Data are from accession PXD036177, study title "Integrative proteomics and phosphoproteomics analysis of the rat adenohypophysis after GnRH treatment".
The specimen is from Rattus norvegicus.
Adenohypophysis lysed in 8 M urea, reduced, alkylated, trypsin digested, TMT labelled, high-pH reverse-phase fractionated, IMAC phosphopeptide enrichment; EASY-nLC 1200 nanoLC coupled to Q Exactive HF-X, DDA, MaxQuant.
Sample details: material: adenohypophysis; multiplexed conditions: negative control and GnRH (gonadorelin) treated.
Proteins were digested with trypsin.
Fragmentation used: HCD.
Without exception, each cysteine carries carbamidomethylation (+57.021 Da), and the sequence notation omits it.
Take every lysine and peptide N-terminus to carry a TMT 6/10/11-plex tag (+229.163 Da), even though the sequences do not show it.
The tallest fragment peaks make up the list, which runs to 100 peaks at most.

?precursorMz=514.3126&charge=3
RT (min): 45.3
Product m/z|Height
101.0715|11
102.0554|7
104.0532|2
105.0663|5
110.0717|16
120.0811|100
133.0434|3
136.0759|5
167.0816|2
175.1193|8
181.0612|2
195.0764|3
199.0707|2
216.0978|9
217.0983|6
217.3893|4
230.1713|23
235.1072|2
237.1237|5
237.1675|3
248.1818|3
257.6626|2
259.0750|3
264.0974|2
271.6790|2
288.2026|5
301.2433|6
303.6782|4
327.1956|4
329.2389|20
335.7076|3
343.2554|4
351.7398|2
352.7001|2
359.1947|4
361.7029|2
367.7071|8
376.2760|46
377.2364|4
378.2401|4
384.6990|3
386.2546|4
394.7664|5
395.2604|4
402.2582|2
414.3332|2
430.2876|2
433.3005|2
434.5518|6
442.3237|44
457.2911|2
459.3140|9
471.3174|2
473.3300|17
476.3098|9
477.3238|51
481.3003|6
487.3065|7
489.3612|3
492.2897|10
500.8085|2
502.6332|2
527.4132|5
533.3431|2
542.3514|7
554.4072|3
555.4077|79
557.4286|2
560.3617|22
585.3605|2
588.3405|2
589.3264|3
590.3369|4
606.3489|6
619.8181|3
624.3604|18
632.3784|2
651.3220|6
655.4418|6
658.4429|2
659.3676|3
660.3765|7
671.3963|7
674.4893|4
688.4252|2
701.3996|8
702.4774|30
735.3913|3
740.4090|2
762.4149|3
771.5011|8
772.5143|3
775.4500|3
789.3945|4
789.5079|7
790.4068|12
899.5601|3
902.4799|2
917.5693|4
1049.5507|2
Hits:
1. VLIFSQM(+15.99)TK	0.99
Molecular formula: C65[13C]8H123N13[15N]2O18S | Error: +3.8 ppm | Cleavages seen: 8 of 8 | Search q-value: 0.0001 | Measured neutral mass: 1539.916 Da
Matched peaks: imm Q 101.07 | imm M 104.05 | imm F 120.08 | int SQ 216.10 | int FS-H2O 217.10 | whole tag 230.17 | int FS 235.11 | a1 301.24 | y3-H2O²⁺ 303.68 | b1 329.24 | y4-H2O²⁺ 367.71 | y1 376.28 | a2 414.33 | b2 442.32 | y2-H2O 459.31 | y2 477.32 | a3 527.41 | b3 555.41 | y3-CH4SO 560.36 | y3-H2O 606.35 | y3 624.36 | y4-CH4SO 688.43 | b4 702.48 | y4-NH3 735.39 | b5-H2O 771.50 | y5-CH4SO 775.45 | b5 789.51 | b6-H2O 899.56 | b6 917.57